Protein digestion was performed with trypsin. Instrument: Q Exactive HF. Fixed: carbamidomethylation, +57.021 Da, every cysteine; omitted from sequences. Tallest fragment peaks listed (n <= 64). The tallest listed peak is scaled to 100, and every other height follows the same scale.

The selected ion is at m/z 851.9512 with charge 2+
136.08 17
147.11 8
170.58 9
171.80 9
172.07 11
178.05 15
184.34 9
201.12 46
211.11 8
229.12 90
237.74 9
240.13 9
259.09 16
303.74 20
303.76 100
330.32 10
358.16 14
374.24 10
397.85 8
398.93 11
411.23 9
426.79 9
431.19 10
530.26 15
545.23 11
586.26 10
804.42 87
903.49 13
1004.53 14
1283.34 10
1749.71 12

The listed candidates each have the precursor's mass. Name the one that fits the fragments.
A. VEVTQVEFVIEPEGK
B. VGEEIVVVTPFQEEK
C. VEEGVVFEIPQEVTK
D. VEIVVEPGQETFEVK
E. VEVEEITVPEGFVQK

Final answer: E, VEVEEITVPEGFVQK. In terms of matched b and y ions, the counts are 2 for A, 1 for B, 3 for C, 2 for D and 7 for E.

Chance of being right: 98%
Peak labels:
ion	m/z
b2	229.12
y7	804.42
a2	201.12
internal-EE	259.09
internal-PEGFV	530.26
y9	1004.53
internal-EVE	358.16
y8	903.49
internal-PEGF	431.19
y3	374.24
b5	586.26
b2-18	211.11
y1	147.11